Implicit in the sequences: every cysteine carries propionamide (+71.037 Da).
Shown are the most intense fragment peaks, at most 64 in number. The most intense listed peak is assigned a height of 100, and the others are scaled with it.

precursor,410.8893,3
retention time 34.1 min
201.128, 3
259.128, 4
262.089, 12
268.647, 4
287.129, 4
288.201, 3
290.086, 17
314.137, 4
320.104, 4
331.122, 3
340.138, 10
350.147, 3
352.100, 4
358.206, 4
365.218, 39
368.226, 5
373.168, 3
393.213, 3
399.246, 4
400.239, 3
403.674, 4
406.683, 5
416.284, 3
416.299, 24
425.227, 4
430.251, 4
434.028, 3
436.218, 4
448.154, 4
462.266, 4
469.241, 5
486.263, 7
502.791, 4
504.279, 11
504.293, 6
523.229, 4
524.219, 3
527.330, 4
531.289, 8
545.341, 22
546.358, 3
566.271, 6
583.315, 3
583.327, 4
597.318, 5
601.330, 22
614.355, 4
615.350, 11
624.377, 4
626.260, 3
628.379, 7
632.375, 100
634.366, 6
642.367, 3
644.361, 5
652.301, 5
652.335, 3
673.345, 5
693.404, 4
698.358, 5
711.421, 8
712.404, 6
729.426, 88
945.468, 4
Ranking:
1. DCLVPSEIRK (99%)
Formula: C52H91N15O17S; Error: +1.8 ppm; Matched intensity: 54%; Source protein: Septin-5 (SEPTIN5, Q99719); Position in protein: 192-201; Organism: Homo sapiens; Measured neutral mass: 1229.646 Da
Matched peaks: 416.299 = y3+ | 545.341 = y4+ | 632.375 = y5+ | 729.426 = y6+ | 365.218 = y6++ | 527.330 = y4-H2O+ | 615.350 = y5-NH3+ | 711.421 = y6-H2O+ | 712.404 = y6-NH3+ | 262.089 = a2+ | 314.137 = internal PSE

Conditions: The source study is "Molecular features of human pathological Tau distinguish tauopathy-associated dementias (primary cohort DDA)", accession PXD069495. Sample: Homo sapiens. Digestion was done with trypsin. Instrument | timsTOF Pro.